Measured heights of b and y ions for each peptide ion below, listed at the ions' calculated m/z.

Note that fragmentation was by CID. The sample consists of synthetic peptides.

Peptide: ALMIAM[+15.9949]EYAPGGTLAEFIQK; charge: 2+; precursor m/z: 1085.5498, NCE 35
388.2554 [2] = y3
500.2901 [1] = b5
535.3239 [5] = y4
647.3255 [2] = b6
664.3665 [4] = y5
697.8694 [1] = y13 2+
735.4036 [5] = y6
776.3681 [5] = b7
835.9084 [4] = y15 2+
848.4876 [4] = y7
871.4269 [2] = y16 2+
927.9689 [2] = y17 2+
939.4315 [17] = b8
949.5353 [3] = y8
993.4892 [71] = y18 2+
1006.5568 [4] = y9
1010.4686 [61] = b9
1050.0312 [2] = y19 2+
1063.5782 [8] = y10
1160.6310 [100] = y11
1164.5427 [2] = b11
1221.5642 [2] = b12
1231.6681 [24] = y12
1322.6119 [2] = b13
1394.7314 [11] = y13
1435.6960 [2] = b14
1506.7332 [4] = b15
1523.7740 [4] = y14
1635.7756 [3] = b16
1670.8094 [3] = y15
1741.8466 [3] = y16
1782.8441 [1] = b17
1895.9282 [3] = b18

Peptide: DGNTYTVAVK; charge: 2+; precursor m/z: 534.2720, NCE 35
173.0557 [3] = b2
246.1812 [11] = y2
259.1708 [3] = y5 2+
287.0986 [16] = b3
317.2183 [33] = y3
388.1463 [60] = b4
391.2263 [2] = y7 2+
416.2867 [15] = y4
448.2478 [30] = y8 2+
476.7585 [3] = y9 2+
517.3344 [78] = y5
551.2096 [11] = b5
652.2573 [5] = b6
680.3978 [100] = y6
751.3257 [8] = b7
781.4454 [72] = y7
822.3629 [9] = b8
895.4883 [9] = y8
921.4312 [38] = b9

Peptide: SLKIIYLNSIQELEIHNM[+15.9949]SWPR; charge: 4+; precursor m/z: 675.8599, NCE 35
416.2706 [2] = b7 2+
442.3024 [1] = b4
472.2138 [3] = y7 2+
473.2920 [2] = b8 2+
516.8080 [8] = b9 2+
519.2489 [10] = y12 3+
528.7558 [8] = y8 2+
545.2831 [2] = y4
555.3865 [11] = b5
556.9436 [6] = y13 3+
573.3501 [8] = b10 2+
585.9543 [5] = y14 3+
593.2771 [9] = y9 2+
623.9686 [10] = y15 3+
637.3793 [5] = b11 2+
649.8192 [17] = y10 2+
661.6633 [3] = y16 3+
701.9006 [7] = b12 2+
714.3405 [25] = y11 2+
716.0177 [7] = y17 3+
718.4498 [7] = b6
719.3855 [5] = b18 3+
748.3962 [3] = b19 3+
753.7124 [3] = y18 3+
758.4427 [3] = b13 2+
778.3698 [100] = y12 2+
806.3614 [2] = y6
822.9640 [2] = b14 2+
831.5339 [6] = b7
834.9117 [10] = y13 2+
871.8001 [1] = y21 3+
878.4278 [10] = y14 2+
879.5060 [3] = b15 2+
935.4492 [6] = y15 2+
945.5768 [4] = b8
1032.6088 [4] = b9
1145.6929 [2] = b10

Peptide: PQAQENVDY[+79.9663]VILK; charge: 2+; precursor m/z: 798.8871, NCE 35
226.1186 [6] = b2
260.1969 [9] = y2
297.1557 [19] = b3
373.2809 [17] = y3
425.2143 [23] = b4
465.2408 [1] = y7 2+
472.3493 [15] = y4
522.2623 [1] = y8 2+
554.2569 [31] = b5
586.7836 [2] = y9 2+
650.8129 [13] = y10 2+
668.2998 [16] = b6
686.3314 [4] = y11 2+
715.3790 [60] = y5
750.3607 [59] = y12 2+
767.3682 [37] = b7
830.4059 [54] = y6
882.3952 [53] = b8
929.4744 [33] = y7
1043.5173 [81] = y8
1125.4248 [29] = b9
1172.5599 [27] = y9
1224.4933 [45] = b10
1300.6184 [1] = y10
1337.5773 [42] = b11
1371.6555 [100] = y11
1450.6614 [20] = b12

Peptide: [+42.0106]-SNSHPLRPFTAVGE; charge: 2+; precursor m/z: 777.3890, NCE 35
304.1503 [2] = y3
331.1248 [2] = b3
375.1874 [1] = y4
417.7145 [3] = b7 2+
468.1837 [22] = b4
476.2351 [1] = y5
539.7751 [2] = b9 2+
565.2365 [2] = b5
590.2989 [15] = b10 2+
612.3302 [8] = y11 2+
625.8174 [91] = b11 2+
655.8462 [2] = y12 2+
675.3517 [91] = b12 2+
678.3206 [10] = b6
703.8624 [33] = b13 2+
712.8677 [6] = y13 2+
720.3563 [16] = y7
834.4217 [33] = b7
876.4574 [10] = y8
989.5414 [3] = y9
1078.5428 [7] = b9
1086.5942 [100] = y10
1179.5906 [2] = b10
1223.6531 [4] = y11
1250.6277 [7] = b11
1349.6960 [2] = b12

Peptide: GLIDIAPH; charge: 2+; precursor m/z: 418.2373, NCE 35
156.0768 [6] = y1
171.1128 [19] = b2
253.1295 [16] = y2
284.1969 [38] = b3
324.1666 [51] = y3
333.1845 [81] = y6 2+
389.7265 [3] = y7 2+
399.2238 [21] = b4
437.2507 [24] = y4
512.3079 [51] = b5
552.2776 [100] = y5
583.3450 [16] = b6
665.3617 [66] = y6

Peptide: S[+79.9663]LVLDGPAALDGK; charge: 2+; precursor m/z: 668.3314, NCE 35
204.1343 [2] = y2
281.0897 [5] = b2
287.6634 [4] = y6 2+
319.1612 [10] = y3
336.1898 [2] = y7 2+
364.7005 [1] = y8 2+
380.1581 [60] = b3
422.2140 [2] = y9 2+
432.2453 [17] = y4
478.7560 [4] = y10 2+
493.2422 [7] = b4
503.2824 [22] = y5
528.2902 [11] = y11 2+
574.3195 [100] = y6
584.8323 [6] = y12 2+
608.2691 [16] = b5
728.3937 [37] = y8
762.3433 [2] = b7
833.3804 [3] = b8
843.4207 [34] = y9
904.4176 [6] = b9
956.5048 [66] = y10
1017.5016 [5] = b10
1055.5731 [4] = y11
1132.5286 [6] = b11
1189.5500 [2] = b12

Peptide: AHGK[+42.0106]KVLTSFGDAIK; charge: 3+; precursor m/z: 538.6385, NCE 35
209.1033 [20] = b2
260.1969 [1] = y2
266.1248 [1] = b3
282.6663 [1] = b5 2+
331.2340 [10] = y3
332.2005 [6] = b6 2+
388.7425 [25] = b7 2+
419.7189 [1] = y8 2+
436.2303 [4] = b4
439.2664 [7] = b8 2+
446.2609 [1] = y4
476.2609 [1] = y9 2+
482.7823 [2] = b9 2+
503.2824 [10] = y5
525.7951 [2] = y10 2+
556.3166 [3] = b10 2+
564.3253 [4] = b5
589.8426 [2] = y11 2+
642.3408 [17] = b12 2+
650.3508 [12] = y6
663.3937 [4] = b6
674.8954 [5] = y12 2+
677.8593 [10] = b13 2+
703.4061 [100] = y13 2+
734.4014 [8] = b14 2+
737.3828 [20] = y7
776.4777 [5] = b7
838.4305 [28] = y8
877.5254 [1] = b8
951.5146 [7] = y9
1050.5830 [1] = y10

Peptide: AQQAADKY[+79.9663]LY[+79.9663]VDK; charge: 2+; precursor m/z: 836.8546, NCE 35
262.1397 [24] = y2
328.1616 [8] = b3
357.1825 [7] = b7 2+
361.2082 [25] = y3
399.1987 [20] = b4
470.2358 [18] = b5
478.6973 [11] = b8 2+
480.6794 [4] = y6 2+
535.2393 [13] = b9 2+
544.7269 [10] = y7 2+
585.2627 [19] = b6
602.2404 [13] = y8 2+
604.2378 [45] = y4
656.7542 [30] = b10 2+
673.2775 [31] = y10 2+
706.2884 [16] = b11 2+
713.3577 [15] = b7
717.3219 [31] = y5
737.3068 [20] = y11 2+
763.8018 [35] = b12 2+
801.3361 [76] = y12 2+
956.3873 [21] = b8
960.3516 [49] = y6
1069.4714 [66] = b9
1088.4465 [100] = y7
1203.4735 [64] = y8
1274.5106 [47] = y9
1312.5011 [58] = b10
1345.5477 [37] = y10
1411.5695 [69] = b11
1526.5964 [83] = b12

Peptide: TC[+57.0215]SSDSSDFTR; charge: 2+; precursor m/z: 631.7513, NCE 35
262.0856 [24] = b2
276.1666 [3] = y2
349.1176 [5] = b3
423.2350 [8] = y3
436.1497 [2] = b4
538.2620 [7] = y4
551.1766 [11] = b5
581.2275 [11] = y10 2+
625.2940 [9] = y5
712.3260 [21] = y6
725.2407 [1] = b7
827.3530 [13] = y7
840.2676 [4] = b8
914.3850 [24] = y8
987.3360 [2] = b9
1001.4171 [100] = y9
1088.3837 [2] = b10

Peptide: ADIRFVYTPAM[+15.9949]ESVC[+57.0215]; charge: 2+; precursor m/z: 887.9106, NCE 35
278.1169 [1] = y2
365.1489 [1] = y3
456.2565 [3] = b4
494.1915 [1] = y4
603.3250 [3] = b5
641.2269 [5] = y5
702.3933 [22] = b6
705.8397 [7] = b12 2+
712.2640 [2] = y6
738.3365 [2] = y12 2+
749.3558 [5] = b13 2+
794.8785 [5] = y13 2+
798.8900 [22] = b14 2+
809.3168 [97] = y7
852.3920 [6] = y14 2+
865.4567 [55] = b7
910.3645 [41] = y8
966.5043 [100] = b8
1073.4279 [21] = y9
1134.5942 [8] = b10
1172.4962 [2] = y10
1281.6296 [6] = b11
1319.5647 [4] = y11
1410.6722 [6] = b12
1497.7042 [6] = b13
1596.7727 [8] = b14

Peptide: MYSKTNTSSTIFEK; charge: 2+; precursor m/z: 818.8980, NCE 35
276.1554 [5] = y2
295.1111 [8] = b2
382.1431 [9] = b3
406.2134 [2] = y7 2+
413.6918 [2] = b7 2+
423.2238 [28] = y3
456.7373 [2] = y8 2+
457.2078 [3] = b8 2+
500.7238 [6] = b9 2+
510.2381 [13] = b4
513.7587 [1] = y9 2+
536.3079 [9] = y4
551.2477 [1] = b10 2+
564.2826 [2] = y10 2+
607.7897 [1] = b11 2+
611.2858 [18] = b5
628.3301 [24] = y11 2+
637.3555 [10] = y5
671.8461 [82] = y12 2+
681.3239 [2] = b12 2+
724.3876 [16] = y6
725.3287 [13] = b6
745.8452 [5] = b13 2+
753.3777 [16] = y13 2+
811.4196 [29] = y7
826.3763 [1] = b7
912.4673 [26] = y8
913.4084 [14] = b8
1000.4404 [3] = b9
1026.5103 [47] = y9
1101.4882 [3] = b10
1127.5579 [100] = y10
1214.5721 [20] = b11
1255.6528 [8] = y11
1342.6849 [16] = y12
1361.6406 [7] = b12
1490.6832 [7] = b13
1505.7482 [2] = y13

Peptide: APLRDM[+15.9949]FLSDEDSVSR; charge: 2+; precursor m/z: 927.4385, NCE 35
448.2514 [100] = y4
553.3093 [29] = b5
563.2784 [29] = y5
692.3210 [100] = y6
1162.5562 [71] = b10
1301.5677 [29] = y11
1406.6256 [71] = b12